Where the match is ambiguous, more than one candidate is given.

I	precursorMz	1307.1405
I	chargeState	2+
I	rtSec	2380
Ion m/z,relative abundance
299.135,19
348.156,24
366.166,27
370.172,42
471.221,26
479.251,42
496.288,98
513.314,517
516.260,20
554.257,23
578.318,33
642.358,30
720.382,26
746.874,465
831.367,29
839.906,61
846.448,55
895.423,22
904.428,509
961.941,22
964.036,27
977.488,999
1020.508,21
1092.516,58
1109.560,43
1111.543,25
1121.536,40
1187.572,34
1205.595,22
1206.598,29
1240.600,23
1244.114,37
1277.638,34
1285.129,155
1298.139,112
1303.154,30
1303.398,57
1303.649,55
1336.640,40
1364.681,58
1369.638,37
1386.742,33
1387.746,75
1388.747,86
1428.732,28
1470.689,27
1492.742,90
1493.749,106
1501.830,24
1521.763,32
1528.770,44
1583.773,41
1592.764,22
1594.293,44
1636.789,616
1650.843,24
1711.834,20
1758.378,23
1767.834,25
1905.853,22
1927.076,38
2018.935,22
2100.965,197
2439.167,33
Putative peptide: TTYLVLDEADRMLDMGFEPQIR (99%)
Modified residues: none
Formula: C114H181N29O37S2
Precursor mass error: +1.9 ppm
Share of listed intensity explained: 77%
Bonds covered: 15 of 21
Fragment assignments: {"y8": 977.488, "b14": 1636.789, "y4": 513.314, "y15(2+)": 904.428, "y12(2+)": 746.874, "b18": 2100.965, "prec-H2O(2+)": 1298.139, "y12+i": 1493.749, "y4-NH3": 496.288, "y12": 1492.742, "y14(2+)": 839.906, "y9": 1092.516, "y7": 846.448, "b4": 479.251, "b10": 1121.536, "y11": 1336.640, "b11": 1277.638, "b5": 578.318, "b21": 2439.167, "b13": 1521.763, "y5": 642.358, "y10+i": 1206.598, "b3": 366.166, "b15": 1767.834, "b3-H2O": 348.156, "y10": 1205.595, "y16-NH3": 1905.853, "y15-H2O(2+)": 895.423, "y16(2+)": 961.941, "y17-NH3": 2018.935, "internal DRML": 516.260}

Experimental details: Organism: Homo sapiens. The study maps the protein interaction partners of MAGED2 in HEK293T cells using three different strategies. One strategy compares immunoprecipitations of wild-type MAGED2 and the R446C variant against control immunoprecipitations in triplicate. Sample conditions: strain: HEK293T; material: cells; treatment: MAGED2 R446C bait; genotype: MAGED2 R446C. Digestion was done with trypsin. The method of fragmentation was HCD.